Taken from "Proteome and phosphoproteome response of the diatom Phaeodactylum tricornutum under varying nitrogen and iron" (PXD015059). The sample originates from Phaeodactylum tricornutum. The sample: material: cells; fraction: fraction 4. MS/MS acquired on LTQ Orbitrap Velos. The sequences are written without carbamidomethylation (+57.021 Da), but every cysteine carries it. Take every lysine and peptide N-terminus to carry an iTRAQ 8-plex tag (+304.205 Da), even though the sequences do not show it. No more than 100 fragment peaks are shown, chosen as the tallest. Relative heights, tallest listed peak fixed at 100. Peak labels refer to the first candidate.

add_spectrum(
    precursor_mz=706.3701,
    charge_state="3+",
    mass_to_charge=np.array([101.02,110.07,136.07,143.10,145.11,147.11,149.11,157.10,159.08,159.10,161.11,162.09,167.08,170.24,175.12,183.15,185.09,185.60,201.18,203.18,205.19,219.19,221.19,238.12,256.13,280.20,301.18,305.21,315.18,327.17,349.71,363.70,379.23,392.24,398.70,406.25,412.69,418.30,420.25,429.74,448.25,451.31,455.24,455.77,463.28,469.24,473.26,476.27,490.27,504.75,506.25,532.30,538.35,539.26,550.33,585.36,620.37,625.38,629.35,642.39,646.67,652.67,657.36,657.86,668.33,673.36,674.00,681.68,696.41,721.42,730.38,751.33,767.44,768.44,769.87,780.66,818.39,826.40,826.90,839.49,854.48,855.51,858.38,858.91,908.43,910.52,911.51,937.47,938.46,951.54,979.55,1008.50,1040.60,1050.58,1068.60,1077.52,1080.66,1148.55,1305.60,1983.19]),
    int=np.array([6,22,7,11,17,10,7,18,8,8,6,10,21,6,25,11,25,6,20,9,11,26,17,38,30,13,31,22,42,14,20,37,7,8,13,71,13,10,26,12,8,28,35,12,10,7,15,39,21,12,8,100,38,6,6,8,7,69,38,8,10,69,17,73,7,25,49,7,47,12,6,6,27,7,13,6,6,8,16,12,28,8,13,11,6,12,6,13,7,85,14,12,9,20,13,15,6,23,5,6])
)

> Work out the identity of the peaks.
- 451.31: y1 +K
- 538.35: y2 +S
- 625.38: y3 +S
- 696.41: y4 +A
- 767.44: y5 +A
- 854.48: y6 +S
- 951.54: y7 +P
- 476.27: y7++
- 392.24: b1 +S
- 463.28: b2 +A
- 937.47: b6
- 1008.50: b7 +A
- 532.30: b3-H3PO4
- 629.35: b4-H3PO4
- 839.49: b6-H3PO4
- 910.52: b7-H3PO4
- 1077.52: b8-H2O
- 1068.60: b9-H3PO4
- 1148.55: b9-H2O
- 238.12: int. SAP-H2O
- 256.13: int. SAP
- 327.17: int. ASAP
- 379.23: int. PPIA
- 305.21: tag ion
- 768.44: y5 13C
- 938.46: b6 13C

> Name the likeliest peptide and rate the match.
SAS(ph)PPIASAPSAASSK
How sure: 99%
Lower-ranked matches: none found